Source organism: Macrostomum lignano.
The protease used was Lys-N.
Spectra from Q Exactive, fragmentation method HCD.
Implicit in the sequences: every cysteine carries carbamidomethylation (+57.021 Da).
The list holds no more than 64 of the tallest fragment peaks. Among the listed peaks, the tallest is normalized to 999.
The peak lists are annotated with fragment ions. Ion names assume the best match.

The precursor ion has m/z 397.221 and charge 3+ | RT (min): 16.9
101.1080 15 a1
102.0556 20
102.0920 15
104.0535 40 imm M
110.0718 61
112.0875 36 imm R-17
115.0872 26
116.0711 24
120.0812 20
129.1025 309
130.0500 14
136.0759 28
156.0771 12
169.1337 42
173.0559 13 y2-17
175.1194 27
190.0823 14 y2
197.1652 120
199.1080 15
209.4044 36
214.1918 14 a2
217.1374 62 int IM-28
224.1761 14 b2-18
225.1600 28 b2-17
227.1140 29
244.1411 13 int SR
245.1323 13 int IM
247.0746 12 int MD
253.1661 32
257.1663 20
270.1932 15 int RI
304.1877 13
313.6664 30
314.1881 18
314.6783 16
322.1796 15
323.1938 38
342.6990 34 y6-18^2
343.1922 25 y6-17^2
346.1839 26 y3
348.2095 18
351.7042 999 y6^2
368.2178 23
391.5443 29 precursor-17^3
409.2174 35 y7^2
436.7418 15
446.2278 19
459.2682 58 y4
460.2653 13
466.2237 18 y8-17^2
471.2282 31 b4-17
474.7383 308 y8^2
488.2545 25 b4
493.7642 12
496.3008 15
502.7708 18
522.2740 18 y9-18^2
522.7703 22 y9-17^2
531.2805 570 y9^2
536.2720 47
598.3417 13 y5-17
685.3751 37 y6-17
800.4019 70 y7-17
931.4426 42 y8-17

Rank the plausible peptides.
KIMDSRIRNG, probability 99%

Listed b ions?
b4.

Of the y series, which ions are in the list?
y2, y3, y4, y6, y7, y8 and y9.